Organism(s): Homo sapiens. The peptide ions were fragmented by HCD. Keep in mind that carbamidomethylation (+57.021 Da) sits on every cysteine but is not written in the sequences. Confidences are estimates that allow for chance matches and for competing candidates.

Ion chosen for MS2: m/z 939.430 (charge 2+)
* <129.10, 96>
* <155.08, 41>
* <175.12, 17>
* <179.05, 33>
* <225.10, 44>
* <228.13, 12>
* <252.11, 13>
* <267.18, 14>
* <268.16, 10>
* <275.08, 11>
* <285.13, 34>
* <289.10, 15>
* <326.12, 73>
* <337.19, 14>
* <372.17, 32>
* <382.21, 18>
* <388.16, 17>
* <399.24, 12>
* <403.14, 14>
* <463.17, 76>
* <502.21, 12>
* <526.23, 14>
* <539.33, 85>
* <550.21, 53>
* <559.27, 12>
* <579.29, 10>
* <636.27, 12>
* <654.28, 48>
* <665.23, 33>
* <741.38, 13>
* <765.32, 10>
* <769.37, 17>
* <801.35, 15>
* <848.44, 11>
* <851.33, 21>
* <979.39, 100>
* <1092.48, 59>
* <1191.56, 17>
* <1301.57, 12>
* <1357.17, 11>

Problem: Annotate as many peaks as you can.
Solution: {"179.05": "y1 +C", "326.12": "y2 +F", "463.17": "y3 +H", "550.21": "y4 +S", "665.23": "y5 +D", "851.33": "y7 +SV", "979.39": "y9 +GA", "1092.48": "y10 +I", "1191.56": "y11 +V", "399.24": "b3 +(carb)-KLN", "559.27": "b4 +C", "267.18": "b2-H2O", "268.16": "b2-NH3", "382.21": "b3-NH3", "769.37": "b6-NH3", "225.10": "internal SH", "228.13": "internal LN", "275.08": "internal NC", "285.13": "internal HF", "289.10": "internal CQ", "372.17": "internal SHF", "388.16": "internal LNC", "403.14": "internal NCQ", "502.21": "internal NCQV"}

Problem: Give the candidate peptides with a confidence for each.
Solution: (carb)-KLNCQVIGASVDSHFC
How sure: 0.90